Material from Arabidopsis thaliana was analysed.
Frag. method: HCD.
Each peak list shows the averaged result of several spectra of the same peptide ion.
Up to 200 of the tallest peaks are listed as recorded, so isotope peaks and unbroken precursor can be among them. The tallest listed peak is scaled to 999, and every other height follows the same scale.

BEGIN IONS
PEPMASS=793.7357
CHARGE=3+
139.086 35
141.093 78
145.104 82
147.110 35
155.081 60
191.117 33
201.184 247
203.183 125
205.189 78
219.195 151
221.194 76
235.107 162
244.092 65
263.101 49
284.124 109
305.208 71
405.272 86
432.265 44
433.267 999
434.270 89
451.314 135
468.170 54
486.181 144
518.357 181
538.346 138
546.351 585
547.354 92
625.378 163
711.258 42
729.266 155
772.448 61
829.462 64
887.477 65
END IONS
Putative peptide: [+304.2054]-QLPGESDQDFADFSSK[+304.2054]
Confidence: 0.99
Chemical formula: C90[13C]14H159N25[15N]2O36
Share of listed intensity explained: 73%
Cleavages seen: 8 of 15
Protein: Chloroplast stem-loop binding protein of 41 kDa b, chloroplastic (CSP41B, Q9SA52)
Organism: Arabidopsis thaliana
Residues whose order the peaks leave open: P3-E5, S6-A11
Peak identities: 155.08 is int PG; 235.11 is int FS; 244.09 is int DQ; 263.10 is int DF; 284.12 is int PGE; 305.21 is whole tag; 405.27 is a1; 433.27 is b1; 434.27 is b1 isotope; 451.31 is y1; 486.18 is int PGESD; 518.36 is a2; 538.35 is y2; 546.35 is b2; 547.35 is b2 isotope; 625.38 is y3; 772.45 is y4; 829.46 is b5; 887.48 is y5